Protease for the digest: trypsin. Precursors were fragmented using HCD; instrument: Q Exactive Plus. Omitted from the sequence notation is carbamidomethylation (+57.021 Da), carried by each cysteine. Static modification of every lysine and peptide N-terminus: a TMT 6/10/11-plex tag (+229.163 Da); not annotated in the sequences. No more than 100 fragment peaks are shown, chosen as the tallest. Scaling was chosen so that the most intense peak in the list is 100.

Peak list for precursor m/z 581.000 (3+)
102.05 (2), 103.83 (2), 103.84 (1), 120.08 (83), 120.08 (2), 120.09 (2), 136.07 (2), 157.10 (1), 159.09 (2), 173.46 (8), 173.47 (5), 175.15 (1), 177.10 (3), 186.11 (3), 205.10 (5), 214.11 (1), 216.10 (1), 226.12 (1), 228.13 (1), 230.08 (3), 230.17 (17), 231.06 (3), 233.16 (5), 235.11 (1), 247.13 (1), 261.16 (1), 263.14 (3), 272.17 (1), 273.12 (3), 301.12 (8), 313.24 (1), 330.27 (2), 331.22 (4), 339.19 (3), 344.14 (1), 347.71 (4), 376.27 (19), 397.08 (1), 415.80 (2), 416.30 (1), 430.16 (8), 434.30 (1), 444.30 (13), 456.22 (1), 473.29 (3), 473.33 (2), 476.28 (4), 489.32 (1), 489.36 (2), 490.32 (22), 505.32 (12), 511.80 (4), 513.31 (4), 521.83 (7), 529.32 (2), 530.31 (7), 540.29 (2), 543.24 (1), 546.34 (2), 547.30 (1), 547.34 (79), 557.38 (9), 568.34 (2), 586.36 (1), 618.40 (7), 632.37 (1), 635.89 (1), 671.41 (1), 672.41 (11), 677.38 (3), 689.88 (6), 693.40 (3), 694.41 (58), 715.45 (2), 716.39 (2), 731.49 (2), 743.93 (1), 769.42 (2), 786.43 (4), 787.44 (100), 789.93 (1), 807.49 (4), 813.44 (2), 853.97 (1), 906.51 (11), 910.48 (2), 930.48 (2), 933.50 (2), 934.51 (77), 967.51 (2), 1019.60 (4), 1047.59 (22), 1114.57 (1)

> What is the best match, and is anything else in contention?
TIIDDFLFGNK
Confidence: firm

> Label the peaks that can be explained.
ion	m/z
immonium F	120.08
internal FG-CO	177.10
internal FG	205.10
cleaved tag	230.17
internal DD	231.06
internal FL-CO	233.16
internal FL	261.16
b_1	331.22
y_4-NH3 2+	339.19
internal IDD	344.14
y_4 2+	347.71
y_1	376.27
a_2	416.30
b_2	444.30
y_2-NH3	473.29
y_2	490.32
y_3-H2O	529.32
y_3-NH3	530.31
y_3	547.34
b_3	557.38
b_4	672.41
y_4-NH3	677.38
y_4	694.41
b_5-H2O	769.42
b_5	787.44
y_5	807.49
a_6	906.51
b_6	934.51
a_7	1019.60
b_7	1047.59